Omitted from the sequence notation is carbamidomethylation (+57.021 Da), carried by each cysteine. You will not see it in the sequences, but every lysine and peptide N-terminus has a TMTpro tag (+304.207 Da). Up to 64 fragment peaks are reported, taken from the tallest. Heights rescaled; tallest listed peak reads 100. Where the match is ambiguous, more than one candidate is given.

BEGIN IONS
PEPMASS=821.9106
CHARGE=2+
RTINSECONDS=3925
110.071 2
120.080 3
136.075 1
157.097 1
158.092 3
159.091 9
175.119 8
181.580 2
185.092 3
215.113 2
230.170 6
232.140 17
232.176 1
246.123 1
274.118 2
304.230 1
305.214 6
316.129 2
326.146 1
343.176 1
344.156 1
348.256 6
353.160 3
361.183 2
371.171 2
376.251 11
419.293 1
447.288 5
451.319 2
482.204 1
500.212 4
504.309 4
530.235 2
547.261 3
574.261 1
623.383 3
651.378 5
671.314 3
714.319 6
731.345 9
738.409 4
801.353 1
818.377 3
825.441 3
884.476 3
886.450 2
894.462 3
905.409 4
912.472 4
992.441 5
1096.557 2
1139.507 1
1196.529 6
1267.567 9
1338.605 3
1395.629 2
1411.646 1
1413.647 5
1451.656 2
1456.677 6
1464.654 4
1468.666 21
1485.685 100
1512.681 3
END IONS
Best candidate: AAGFSSSPSWEGR (prob. 99%)
Molecular formula: C66[13C]7H108N18[15N]2O23; Bond coverage: 11 of 12; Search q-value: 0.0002; Protein: ATP-dependent RNA helicase DHX29 (Dhx29, Q6PGC1); Residues: 1186-1198; Taxon: Mus musculus
Peak annotations:
* 120.080 = imm. F
* 157.097 = SP-28 internal
* 158.092 = y1-17
* 159.091 = imm. W
* 175.119 = y1
* 185.092 = SP internal
* 215.113 = y2-17
* 232.140 = y2
* 246.123 = SW-28 internal
* 274.118 = SW internal
* 305.214 = tag ion
* 316.129 = WE internal
* 343.176 = y3-18
* 344.156 = y3-17
* 348.256 = a1
* 353.160 = PSW-18 internal
* 361.183 = y3
* 371.171 = PSW internal
* 376.251 = b1
* 419.293 = a2
* 447.288 = b2
* 500.212 = PSWE internal
* 504.309 = b3
* 530.235 = y4-17
* 547.261 = y4
* 623.383 = a4
* 651.378 = b4
* 714.319 = y6-17
* 731.345 = y6
* 738.409 = b5
* 801.353 = y7-17
* 818.377 = y7
* 825.441 = b6
* 884.476 = a7
* 894.462 = b7-18
* 905.409 = y8
* 912.472 = b7
* 992.441 = y9
* 1096.557 = b9
* 1139.507 = y10
* 1196.529 = y11
* 1267.567 = y12

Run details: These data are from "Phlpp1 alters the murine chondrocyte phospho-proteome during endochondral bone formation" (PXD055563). The sample was prepared from Mus musculus. Recorded for this sample: material: chondrocytes; extract: total protein (unenriched); fraction: 03. Protease: trypsin. Data acquired on Orbitrap Fusion Lumos.